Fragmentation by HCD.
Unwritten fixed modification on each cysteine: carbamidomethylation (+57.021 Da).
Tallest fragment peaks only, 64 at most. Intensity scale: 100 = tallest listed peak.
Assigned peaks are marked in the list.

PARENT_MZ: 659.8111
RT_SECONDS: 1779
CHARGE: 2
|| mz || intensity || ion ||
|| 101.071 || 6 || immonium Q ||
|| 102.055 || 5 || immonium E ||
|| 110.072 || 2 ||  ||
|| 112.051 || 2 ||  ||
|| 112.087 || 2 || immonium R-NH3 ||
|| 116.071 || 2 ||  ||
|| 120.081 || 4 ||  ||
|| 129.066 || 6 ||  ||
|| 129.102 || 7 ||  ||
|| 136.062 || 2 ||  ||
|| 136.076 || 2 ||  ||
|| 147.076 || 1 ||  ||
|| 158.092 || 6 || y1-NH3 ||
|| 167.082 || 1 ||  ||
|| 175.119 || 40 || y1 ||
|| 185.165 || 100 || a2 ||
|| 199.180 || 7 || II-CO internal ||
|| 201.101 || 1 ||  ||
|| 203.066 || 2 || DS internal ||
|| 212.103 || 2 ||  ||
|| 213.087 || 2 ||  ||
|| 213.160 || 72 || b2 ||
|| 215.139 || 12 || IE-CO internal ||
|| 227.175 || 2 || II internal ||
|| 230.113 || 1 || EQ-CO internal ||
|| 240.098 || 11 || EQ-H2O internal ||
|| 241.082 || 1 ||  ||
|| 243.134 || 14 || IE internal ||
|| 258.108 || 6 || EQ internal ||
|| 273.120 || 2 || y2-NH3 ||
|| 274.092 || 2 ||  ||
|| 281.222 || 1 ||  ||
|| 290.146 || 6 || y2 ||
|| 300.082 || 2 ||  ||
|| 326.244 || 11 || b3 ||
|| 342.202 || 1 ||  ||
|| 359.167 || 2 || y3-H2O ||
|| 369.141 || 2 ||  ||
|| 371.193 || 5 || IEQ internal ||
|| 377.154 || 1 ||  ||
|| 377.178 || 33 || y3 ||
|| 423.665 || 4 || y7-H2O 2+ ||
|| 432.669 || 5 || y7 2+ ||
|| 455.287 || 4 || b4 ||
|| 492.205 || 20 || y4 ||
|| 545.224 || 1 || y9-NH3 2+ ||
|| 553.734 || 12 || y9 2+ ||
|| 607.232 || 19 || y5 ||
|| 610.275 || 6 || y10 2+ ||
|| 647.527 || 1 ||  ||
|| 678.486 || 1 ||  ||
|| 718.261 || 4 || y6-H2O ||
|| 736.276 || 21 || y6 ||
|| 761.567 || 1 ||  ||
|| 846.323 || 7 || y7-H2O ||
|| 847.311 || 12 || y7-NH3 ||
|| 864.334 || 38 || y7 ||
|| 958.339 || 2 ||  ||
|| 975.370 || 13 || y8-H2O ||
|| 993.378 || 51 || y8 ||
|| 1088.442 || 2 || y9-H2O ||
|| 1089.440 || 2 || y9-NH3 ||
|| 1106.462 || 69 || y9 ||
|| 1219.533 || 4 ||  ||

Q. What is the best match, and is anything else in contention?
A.
1. VIIEQEDDSDR (prob. 99%)